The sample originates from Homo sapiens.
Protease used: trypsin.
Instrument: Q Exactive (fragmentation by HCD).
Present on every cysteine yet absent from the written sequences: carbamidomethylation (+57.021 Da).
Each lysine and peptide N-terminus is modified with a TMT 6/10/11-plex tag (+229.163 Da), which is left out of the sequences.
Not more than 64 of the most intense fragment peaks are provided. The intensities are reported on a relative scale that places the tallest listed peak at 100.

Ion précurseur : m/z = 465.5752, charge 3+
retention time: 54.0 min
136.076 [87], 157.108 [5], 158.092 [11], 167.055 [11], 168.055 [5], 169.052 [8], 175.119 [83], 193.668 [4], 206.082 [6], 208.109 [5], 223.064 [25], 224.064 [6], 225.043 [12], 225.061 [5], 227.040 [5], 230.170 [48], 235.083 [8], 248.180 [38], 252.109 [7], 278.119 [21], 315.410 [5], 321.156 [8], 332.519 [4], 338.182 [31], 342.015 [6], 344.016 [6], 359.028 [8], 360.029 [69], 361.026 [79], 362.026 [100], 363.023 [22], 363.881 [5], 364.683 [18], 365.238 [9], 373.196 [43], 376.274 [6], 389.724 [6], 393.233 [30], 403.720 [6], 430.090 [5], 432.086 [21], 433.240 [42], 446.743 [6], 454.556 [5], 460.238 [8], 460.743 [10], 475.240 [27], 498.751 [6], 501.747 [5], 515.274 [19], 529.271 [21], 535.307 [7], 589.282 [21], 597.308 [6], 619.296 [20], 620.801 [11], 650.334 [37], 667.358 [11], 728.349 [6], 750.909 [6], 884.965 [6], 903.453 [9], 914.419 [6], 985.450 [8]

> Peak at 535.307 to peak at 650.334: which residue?
The peaks are 115.027 apart, matching aspartate (D) with residue mass 115.027.

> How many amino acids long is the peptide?
9 residues.

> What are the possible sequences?
YAADRNHYR [99%]

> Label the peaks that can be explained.
136.076 [Y immonium] | 175.119 [y1+] | 230.170 [cleaved tag] | 373.196 [y5++] | 650.334 [b4+] | 338.182 [y2+] | 393.233 [b1+] | 475.240 [y3+] | 589.282 [y4+] | 529.271 [b7++] | 364.683 [y5-NH3++] | 158.092 [y1-NH3+] | 460.743 [b6++] | 903.453 [b6-NH3+] | 365.238 [a1+] | 321.156 [y2-NH3+] | 985.450 [y8-NH3+] | 535.307 [b3+] | 252.109 [internal-NH] | 914.419 [y7-NH3+] | 403.720 [b5++] | 501.747 [y8++] | 157.108 [y1-H2O+]

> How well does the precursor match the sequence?
Using the theoretical m/z of 465.5757, one obtains an error of -1.2 ppm.

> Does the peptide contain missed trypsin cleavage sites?
1, C-terminal to R5.

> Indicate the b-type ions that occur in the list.
b1, b3, b4, b5, b6 and b7.